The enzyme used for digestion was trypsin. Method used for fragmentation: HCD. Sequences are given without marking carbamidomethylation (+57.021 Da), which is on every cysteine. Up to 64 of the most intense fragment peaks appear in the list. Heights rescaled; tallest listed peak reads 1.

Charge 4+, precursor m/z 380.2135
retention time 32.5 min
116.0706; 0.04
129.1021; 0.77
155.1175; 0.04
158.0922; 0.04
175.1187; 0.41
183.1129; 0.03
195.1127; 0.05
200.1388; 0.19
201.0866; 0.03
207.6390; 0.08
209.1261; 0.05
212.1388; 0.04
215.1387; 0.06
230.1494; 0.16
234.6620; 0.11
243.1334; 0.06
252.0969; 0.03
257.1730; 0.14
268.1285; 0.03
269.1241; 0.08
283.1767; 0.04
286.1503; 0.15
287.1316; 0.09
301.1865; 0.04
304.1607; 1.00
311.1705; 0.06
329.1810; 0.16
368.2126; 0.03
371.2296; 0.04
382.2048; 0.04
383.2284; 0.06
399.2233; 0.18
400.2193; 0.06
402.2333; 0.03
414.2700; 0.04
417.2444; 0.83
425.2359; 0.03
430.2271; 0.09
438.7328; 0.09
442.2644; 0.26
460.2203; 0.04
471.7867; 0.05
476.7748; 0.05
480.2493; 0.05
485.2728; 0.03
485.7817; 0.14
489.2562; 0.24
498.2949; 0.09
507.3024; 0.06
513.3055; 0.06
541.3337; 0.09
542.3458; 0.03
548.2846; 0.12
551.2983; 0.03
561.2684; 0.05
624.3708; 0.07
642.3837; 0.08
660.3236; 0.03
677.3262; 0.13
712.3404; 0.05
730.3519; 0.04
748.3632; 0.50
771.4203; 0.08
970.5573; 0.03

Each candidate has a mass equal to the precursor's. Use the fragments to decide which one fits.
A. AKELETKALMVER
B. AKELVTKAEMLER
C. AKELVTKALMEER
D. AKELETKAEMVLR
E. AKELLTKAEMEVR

B
Totals of matched b and y ions: 5 for A, 17 for B, 11 for C, 4 for D and 4 for E.

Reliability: 98%
Annotated peaks: y1-NH3 = 158.0922, y1 = 175.1187, b2-NH3 = 183.1129, b2 = 200.1388, int(AE) = 201.0866, y3²⁺ = 209.1261, int(TK-H2O) = 212.1388, int(EL-CO) = 215.1387, int(TK) = 230.1494, int(EL) = 243.1334, y2-H2O = 286.1503, y2-NH3 = 287.1316, a3 = 301.1865, y2 = 304.1607, b3-H2O = 311.1705, b3 = 329.1810, int(KEL) = 371.2296, y3-NH3 = 400.2193, a4 = 414.2700, y3 = 417.2444, b4-NH3 = 425.2359, int(TKAE) = 430.2271, y7²⁺ = 438.7328, b4 = 442.2644, int(KAEM) = 460.2203, b9-H2O²⁺ = 476.7748, y8-H2O²⁺ = 480.2493, b9²⁺ = 485.7817, y8²⁺ = 489.2562, b5 = 541.3337, y4 = 548.2846, b10²⁺ = 551.2983, b6-H2O = 624.3708, b6 = 642.3837, y5 = 677.3262, y6-H2O = 730.3519, y6 = 748.3632, b9 = 970.5573